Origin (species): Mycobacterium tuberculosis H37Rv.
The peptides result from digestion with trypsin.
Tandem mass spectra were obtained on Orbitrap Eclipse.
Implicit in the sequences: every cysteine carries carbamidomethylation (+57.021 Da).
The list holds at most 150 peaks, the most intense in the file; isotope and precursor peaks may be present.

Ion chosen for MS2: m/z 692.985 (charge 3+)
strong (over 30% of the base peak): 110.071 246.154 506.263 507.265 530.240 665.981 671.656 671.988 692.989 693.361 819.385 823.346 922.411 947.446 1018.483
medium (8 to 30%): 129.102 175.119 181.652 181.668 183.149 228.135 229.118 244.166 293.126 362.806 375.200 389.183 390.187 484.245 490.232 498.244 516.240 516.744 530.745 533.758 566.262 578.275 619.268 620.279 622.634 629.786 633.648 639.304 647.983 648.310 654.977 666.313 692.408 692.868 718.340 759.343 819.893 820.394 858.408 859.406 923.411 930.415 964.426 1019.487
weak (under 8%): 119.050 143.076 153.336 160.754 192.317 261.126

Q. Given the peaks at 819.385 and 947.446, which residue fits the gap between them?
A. A gap of 128.061 fits glutamine (Q), residue mass 128.059.

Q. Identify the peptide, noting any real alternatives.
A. DM(ox)AGRFEVHAQTVEDEAR 99%

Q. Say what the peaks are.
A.
175.119	y1
246.154	y2
375.200	y3
490.232	y4
619.268	y5
718.340	y6
819.385	y7
947.446	y8
1018.483	y9
578.275	y10++
823.346	b7
922.411	b8
530.240	b9++
629.786	b11++
930.415	y8-NH3
759.343	b7-CH4SO
858.408	b8-CH4SO
671.656	prec-CH4SO+++
692.989	prec+++
229.118	EV internal
110.071	Imm-H
530.745	b9++ 13C
671.988	prec-CH4SO+++ 13C
820.394	y7 13C
859.406	b8-CH4SO 13C
923.411	b8 13C
1019.487	y9 13C

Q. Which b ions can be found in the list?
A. b7, b8, b9 and b11.

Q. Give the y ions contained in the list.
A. y1, y2, y3, y4, y5, y6, y7, y8, y9 and y10.

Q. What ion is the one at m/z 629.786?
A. Assignment for m/z 629.786: b11++, i.e. the first 11 residues (DMAGRFEVHAQ), charge 2+.

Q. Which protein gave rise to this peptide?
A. ESAT-6-like protein EsxJ (esxJ, P9WNJ9), residues 14 to 31; it is shared, with other genes numbering 3.